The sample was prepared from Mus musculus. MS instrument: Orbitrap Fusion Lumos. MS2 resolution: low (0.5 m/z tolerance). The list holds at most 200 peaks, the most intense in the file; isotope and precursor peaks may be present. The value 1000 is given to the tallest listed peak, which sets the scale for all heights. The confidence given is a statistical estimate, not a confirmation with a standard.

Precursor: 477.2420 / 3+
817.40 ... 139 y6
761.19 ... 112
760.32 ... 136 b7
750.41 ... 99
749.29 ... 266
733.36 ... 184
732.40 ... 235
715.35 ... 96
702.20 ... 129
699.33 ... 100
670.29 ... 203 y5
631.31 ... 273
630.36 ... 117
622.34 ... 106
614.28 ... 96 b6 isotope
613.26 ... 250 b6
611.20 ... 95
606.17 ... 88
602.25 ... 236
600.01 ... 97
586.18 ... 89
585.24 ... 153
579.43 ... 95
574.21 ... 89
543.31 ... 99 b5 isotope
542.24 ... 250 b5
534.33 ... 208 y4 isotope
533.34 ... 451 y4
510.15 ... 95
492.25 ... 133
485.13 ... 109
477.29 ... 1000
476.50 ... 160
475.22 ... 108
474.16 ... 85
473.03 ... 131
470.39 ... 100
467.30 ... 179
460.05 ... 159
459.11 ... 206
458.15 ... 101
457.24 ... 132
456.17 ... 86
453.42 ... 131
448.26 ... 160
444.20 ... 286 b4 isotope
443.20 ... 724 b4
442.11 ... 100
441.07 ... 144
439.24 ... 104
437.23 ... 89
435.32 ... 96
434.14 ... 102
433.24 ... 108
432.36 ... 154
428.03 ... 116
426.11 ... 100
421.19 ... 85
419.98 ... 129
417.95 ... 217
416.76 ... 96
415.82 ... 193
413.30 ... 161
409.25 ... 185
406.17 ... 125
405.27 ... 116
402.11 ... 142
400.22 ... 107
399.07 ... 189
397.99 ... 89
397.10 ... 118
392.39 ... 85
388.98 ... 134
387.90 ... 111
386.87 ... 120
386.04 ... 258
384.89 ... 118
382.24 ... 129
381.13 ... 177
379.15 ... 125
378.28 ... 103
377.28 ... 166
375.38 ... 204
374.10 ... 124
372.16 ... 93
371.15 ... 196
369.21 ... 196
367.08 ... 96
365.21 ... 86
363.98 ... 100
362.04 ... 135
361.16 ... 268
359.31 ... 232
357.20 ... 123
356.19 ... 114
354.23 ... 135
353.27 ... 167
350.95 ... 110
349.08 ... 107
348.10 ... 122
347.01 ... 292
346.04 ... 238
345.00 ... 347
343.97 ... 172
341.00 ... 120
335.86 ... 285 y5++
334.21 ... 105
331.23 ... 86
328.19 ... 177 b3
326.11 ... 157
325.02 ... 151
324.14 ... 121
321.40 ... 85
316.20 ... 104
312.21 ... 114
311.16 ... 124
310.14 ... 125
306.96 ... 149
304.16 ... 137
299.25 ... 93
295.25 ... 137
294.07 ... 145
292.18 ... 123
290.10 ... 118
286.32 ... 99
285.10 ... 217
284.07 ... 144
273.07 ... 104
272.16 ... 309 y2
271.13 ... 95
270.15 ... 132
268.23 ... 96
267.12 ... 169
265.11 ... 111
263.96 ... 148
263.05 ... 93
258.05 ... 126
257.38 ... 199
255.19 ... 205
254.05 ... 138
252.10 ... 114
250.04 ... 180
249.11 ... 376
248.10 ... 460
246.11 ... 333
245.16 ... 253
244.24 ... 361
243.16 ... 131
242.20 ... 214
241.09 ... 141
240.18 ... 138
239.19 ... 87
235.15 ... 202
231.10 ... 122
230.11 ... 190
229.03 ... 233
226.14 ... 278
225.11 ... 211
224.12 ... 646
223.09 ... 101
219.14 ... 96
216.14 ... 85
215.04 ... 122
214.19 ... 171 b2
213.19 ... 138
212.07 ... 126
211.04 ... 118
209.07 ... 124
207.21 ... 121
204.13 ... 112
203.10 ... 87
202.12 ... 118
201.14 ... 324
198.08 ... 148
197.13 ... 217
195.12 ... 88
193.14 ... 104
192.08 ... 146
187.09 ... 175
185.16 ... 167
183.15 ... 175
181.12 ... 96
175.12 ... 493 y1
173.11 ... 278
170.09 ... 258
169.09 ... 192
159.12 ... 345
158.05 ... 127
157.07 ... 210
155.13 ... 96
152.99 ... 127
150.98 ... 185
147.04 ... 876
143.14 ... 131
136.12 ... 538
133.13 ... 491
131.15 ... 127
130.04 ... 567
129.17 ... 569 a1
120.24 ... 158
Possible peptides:
1. RGNDVAFHFNPR [90%]
2. QVM[+15.9949]S[+79.9663]AFLLPVTK [5%]
Modified residues: none | Molecular formula: C63H92N22O17 | Calculated mass: 1428.7011 Da | Error: +2.2 ppm | Measured neutral mass: 1428.704 Da | Order taken from the database: R1-G2, F9-N10